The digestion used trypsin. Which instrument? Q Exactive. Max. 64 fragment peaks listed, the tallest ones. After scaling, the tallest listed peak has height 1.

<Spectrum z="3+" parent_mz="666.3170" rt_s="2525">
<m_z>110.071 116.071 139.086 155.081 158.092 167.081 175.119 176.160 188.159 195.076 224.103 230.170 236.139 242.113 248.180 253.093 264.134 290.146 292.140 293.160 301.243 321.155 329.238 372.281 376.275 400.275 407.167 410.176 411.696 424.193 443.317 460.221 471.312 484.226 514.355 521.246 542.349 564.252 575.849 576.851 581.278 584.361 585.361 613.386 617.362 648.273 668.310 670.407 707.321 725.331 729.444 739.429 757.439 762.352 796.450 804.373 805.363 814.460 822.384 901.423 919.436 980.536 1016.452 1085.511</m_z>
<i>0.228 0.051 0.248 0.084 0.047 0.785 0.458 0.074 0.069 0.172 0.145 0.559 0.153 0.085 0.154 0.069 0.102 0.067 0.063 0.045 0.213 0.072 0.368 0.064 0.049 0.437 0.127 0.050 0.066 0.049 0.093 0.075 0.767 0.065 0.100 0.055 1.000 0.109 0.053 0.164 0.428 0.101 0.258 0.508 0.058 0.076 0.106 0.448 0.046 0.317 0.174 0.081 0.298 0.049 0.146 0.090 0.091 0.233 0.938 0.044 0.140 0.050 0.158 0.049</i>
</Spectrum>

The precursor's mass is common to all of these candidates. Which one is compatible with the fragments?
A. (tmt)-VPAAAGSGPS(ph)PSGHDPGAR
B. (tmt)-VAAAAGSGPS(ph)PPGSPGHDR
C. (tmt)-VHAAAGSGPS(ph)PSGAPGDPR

B - (tmt)-VAAAAGSGPS(ph)PPGSPGHDR.

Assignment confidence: 0.99
Matched peaks: y(1) 175.119; y(2) 290.146; y(4) 484.226; y(5) 581.278; y(6) 668.310; y(7) 725.331; y(8) 822.384; y(8) 2+ 411.696; y(9) 919.436; y(9) 2+ 460.221; b(1) 329.238; b(2) 400.275; b(3) 471.312; b(4) 542.349; b(5) 613.386; b(6) 670.407; b(7) 757.439; b(8) 814.460; y(1)-NH3 158.092; y(3)-NH3 410.176; y(5)-NH3 564.252; y(7)-H2O 707.321; y(8)-H2O 804.373; y(8)-NH3 805.363; y(9)-H2O 901.423; y(11)-H3PO4 1085.511; b(7)-H2O 739.429; b(8)-H2O 796.450; b(10)-H3PO4 980.536; a(1) 301.243; a(2) 372.281; a(3) 443.317; a(4) 514.355; a(7) 729.444; internal GP 155.081; internal SGP-H2O 224.103; internal SGP 242.113; internal HD 253.093; internal PGH 292.140; internal PGHD 407.167; imm(H) 110.071; whole tag 230.170